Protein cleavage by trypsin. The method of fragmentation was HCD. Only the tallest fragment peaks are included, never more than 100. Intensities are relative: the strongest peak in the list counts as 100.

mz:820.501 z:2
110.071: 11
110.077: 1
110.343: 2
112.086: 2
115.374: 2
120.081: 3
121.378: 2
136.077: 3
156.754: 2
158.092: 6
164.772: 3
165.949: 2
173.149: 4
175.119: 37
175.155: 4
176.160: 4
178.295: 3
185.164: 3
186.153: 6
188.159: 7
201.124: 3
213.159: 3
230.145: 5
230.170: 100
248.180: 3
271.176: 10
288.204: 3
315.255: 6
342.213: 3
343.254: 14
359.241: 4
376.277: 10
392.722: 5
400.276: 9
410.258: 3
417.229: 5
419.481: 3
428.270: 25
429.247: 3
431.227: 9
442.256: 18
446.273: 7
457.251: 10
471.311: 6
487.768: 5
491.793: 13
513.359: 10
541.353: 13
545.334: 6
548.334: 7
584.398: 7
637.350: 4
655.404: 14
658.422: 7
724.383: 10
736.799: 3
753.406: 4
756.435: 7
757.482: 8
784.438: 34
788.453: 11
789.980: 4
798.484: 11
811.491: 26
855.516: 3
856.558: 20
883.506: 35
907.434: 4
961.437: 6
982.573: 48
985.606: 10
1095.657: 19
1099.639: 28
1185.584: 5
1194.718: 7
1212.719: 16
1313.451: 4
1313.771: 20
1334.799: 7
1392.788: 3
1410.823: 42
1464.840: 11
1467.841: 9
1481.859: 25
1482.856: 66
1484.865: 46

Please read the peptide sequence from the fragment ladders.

The precursor, m/z 820.501 with charge state 2+, has neutral mass 1638.987 Da.

y ladder from the C-terminus, baseline water + proton = 19.018:
y1 175.119: +156.101 = R
y2 288.204: +113.085 = L/I
y3 359.241: +71.037 = A
y4 446.273: +87.032 = S
y5 545.334: +99.061 = V
y6 658.422: +113.088 = L/I
y7 757.482: +99.060 = V
y8 856.558: +99.076 = V
y9 985.606: +129.048 = E
y10 1099.639: +114.033 = N
y11 1212.719: +113.080 = L/I
y12 1313.771: +101.052 = T
Delta mass, final y ion to intact peptide (MH+): 326.22 = P with the terminal +229.16

Beginning at a proton (1.007), read the b ions from the N-terminus:
b2 428.270: +427.263 = a gap consistent with P + T, after taking off the terminal +229.16
b3 541.353: +113.083 = L/I
b4 655.404: +114.051 = N
b5 784.438: +129.034 = E
b6 883.506: +99.068 = V
b7 982.573: +99.067 = V
b8 1095.657: +113.084 = L/I
b9 1194.718: +99.061 = V

(tmt)-PTLNEVVIVSAIR is the matched peptide, and its calculated mass is 1638.987 Da. These steps cannot tell L from I.

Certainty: 0.99
Annotation:
immonium R-NH3 112.086
y(1)-NH3 158.092
y(1) 175.119
internal-VI-CO 185.164
internal-VI 213.159
tag ion 230.170
y(2)-NH3 271.176
y(2) 288.204
y(3)-NH3 342.213
y(3) 359.241
a(2) 400.276
b(2)-H2O 410.258
b(2) 428.270
y(4)-NH3 429.247
y(4) 446.273
a(3) 513.359
b(3) 541.353
y(5) 545.334
b(4) 655.404
y(6) 658.422
y(7) 757.482
b(5) 784.438
p-H2O++ 811.491
a(6) 855.516
y(8) 856.558
b(6) 883.506
b(7) 982.573
y(9) 985.606
b(8) 1095.657
y(10) 1099.639
b(9) 1194.718
y(11) 1212.719
y(12) 1313.771
b(11)-H2O 1334.799